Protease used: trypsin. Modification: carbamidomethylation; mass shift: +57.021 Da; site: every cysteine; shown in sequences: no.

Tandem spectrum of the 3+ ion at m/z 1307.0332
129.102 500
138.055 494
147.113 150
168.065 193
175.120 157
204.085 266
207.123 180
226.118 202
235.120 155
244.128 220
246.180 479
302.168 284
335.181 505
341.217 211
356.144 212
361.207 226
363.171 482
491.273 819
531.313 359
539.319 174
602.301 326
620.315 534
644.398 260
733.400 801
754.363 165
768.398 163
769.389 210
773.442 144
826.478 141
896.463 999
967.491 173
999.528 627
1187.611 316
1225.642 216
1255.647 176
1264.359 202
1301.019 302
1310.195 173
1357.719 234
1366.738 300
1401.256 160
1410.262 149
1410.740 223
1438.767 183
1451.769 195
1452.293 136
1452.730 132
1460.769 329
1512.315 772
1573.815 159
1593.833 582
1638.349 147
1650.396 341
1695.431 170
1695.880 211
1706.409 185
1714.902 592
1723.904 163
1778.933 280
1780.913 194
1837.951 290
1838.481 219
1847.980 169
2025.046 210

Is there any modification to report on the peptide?
No reportable modification.

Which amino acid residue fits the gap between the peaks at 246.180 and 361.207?
Taking the difference yields 115.027, in agreement with aspartate (D), residue mass 115.027.

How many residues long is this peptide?
Residues: 35.

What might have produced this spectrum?
AGPHKEIYPYVIQELRPTLNELGISTPEELGLDKV
Certainty: 99%

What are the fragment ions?
896.46: b8
491.27: b5
733.40: b7
1512.32: y27++
999.53: y9
1714.90: y30++
1593.83: y28++
620.32: b6
335.18: a4
363.17: b4
246.18: y2
531.31: y5
1650.40: y29++
1460.77: b26++
602.30: b6-H2O
1187.61: y11
1301.02: precursor-H2O+++
1366.74: b24++
302.17: internal IST
1778.93: y31++
644.40: y6
1357.72: y13
361.21: y3
244.13: internal DK
1838.48: y32-H2O++
356.14: internal PEE
1695.88: y16-H2O
341.22: internal VIQ
2025.05: y19
226.12: b3
1451.77: b26-H2O++
1706.41: y30-NH3++
207.12: internal PH-CO
1255.65: b11
1310.20: b23++
768.40: internal PHKEIY
1401.26: b25-H2O++
1573.82: b28++
235.12: internal PH
1410.26: b25++
1638.35: b29++
773.44: y7
1452.29: b26-NH3++

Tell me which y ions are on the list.
y2, y3, y5, y6, y7, y9, y11, y13, y19, y27, y28, y29, y30 and y31.

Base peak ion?
m/z 896.463 corresponds to b8, i.e. the first 8 residues (AGPHKEIY), charge 1+.

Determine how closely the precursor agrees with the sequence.
Error 0.0 ppm vs. calculated m/z 1307.0332.

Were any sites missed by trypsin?
The sequence shows 2: after K5 and K34.